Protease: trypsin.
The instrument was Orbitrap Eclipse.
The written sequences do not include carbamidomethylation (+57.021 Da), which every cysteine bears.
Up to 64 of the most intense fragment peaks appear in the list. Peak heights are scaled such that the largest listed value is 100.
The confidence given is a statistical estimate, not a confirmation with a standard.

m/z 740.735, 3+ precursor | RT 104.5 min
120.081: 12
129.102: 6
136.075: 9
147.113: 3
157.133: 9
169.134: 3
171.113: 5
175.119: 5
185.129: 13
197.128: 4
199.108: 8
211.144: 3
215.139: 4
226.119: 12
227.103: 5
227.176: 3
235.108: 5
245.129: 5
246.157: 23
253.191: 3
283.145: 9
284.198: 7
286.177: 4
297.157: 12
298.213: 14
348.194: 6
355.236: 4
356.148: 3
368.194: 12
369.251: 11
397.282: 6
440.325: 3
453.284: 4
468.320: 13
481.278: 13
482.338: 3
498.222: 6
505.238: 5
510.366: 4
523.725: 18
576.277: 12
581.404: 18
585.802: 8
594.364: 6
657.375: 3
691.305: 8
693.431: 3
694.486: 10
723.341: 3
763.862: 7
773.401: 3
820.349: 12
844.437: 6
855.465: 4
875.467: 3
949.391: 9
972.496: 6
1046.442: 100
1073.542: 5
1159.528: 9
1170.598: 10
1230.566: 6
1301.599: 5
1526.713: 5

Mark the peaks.
| m/z | ion |
|---|---|
| 157.133 | a2 |
| 171.113 | internal-AV |
| 175.119 | y1 |
| 185.129 | b2 |
| 199.108 | internal-PE-CO |
| 211.144 | internal-LP |
| 226.119 | internal-PQ |
| 227.103 | internal-PE |
| 227.176 | internal-LL |
| 246.157 | y2 |
| 284.198 | internal-LAV |
| 297.157 | internal-PQA |
| 298.213 | b3 |
| 356.148 | internal-PEE |
| 368.194 | internal-PQAA |
| 369.251 | b4 |
| 397.282 | internal-LLAV |
| 440.325 | a5 |
| 468.320 | b5 |
| 481.278 | internal-PQAAL |
| 505.238 | y5 |
| 523.725 | y10 2+ |
| 576.277 | y6 |
| 581.404 | b6 |
| 691.305 | y7 |
| 694.486 | b7 |
| 763.862 | y15 2+ |
| 820.349 | y8 |
| 949.391 | y9 |
| 1046.442 | y10 |
| 1159.528 | y11 |
| 1230.566 | y12 |
| 1301.599 | y13 |
| 1526.713 | y15 |

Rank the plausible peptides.
ALLAVLLPQAALPEEDASGDAR (confidence 99%)